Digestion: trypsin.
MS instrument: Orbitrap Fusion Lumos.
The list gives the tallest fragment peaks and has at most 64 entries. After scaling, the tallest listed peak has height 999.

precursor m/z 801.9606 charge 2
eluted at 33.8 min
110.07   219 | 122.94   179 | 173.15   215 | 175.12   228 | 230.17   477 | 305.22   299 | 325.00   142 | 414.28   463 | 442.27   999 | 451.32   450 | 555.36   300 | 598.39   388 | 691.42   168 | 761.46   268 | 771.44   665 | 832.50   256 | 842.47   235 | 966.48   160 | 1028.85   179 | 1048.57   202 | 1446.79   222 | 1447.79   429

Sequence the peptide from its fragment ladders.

The precursor appears at m/z 801.9606 with charge 2+; its neutral mass is 1601.907 Da.

Here is the y series, read from the C-terminus and starting from water plus a proton (19.018):
y1 451.32: +432.30 = K(+304.21)
y2 598.39: +147.07 = F
y3 761.46: +163.07 = Y
y4 832.50: +71.04 = A
y6 1048.57: +216.07 = a gap that fits D + T, or E + S (order open)
The last y ion falls 554.34 short of MH+, which corresponds to a gap that fits H + L/I, after taking off the terminal +304.21 (order open)

Beginning at a proton (1.007), read the b ions from the N-terminus:
b1 442.27: +441.26 = H with the terminal +304.21
b2 555.36: +113.09 = L/I
b4 771.44: +216.08 = a gap that fits D + T, or E + S (order open)
b5 842.47: +71.03 = A
End of the b ladder to MH+ - H2O: 742.43 = a gap, not read here

Reading, N- to C-terminus: [+304.2071]-HL[216.08 Da]AYFK[+304.2071] (unresolved stretches are given as masses). Any L could be I.

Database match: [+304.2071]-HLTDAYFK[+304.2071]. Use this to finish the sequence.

TD weighs 216.075, for the gap of 216.08.
The peptide's calculated mass is 1601.906 Da.

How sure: 0.99
Peak annotations: 451.32 y_1 | 598.39 y_2 | 761.46 y_3 | 832.50 y_4 | 1048.57 y_6 | 442.27 b_1 | 555.36 b_2 | 771.44 b_4 | 842.47 b_5 | 414.28 a_1 | 110.07 Imm-H | 305.22 whole tag